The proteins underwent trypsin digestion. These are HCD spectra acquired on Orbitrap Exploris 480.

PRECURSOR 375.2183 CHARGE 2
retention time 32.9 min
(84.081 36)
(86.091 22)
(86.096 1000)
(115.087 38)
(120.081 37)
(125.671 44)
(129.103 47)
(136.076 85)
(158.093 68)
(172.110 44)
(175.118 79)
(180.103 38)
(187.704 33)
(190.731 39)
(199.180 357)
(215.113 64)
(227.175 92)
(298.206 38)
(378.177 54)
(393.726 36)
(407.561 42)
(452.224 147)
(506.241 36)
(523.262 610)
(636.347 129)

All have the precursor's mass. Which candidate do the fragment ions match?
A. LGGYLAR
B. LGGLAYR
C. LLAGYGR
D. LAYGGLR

Pick C, LLAGYGR. Match counts for b and y ions: 2 for A, 2 for B, 5 for C and 2 for D.

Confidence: 0.98
Assigned peaks: imm(L/I) at 86.096; imm(Y) at 136.076; y1-17 at 158.093; y1 at 175.118; a2 at 199.180; y2-17 at 215.113; b2 at 227.175; y3-17 at 378.177; y4 at 452.224; y5-17 at 506.241; y5 at 523.262; y6 at 636.347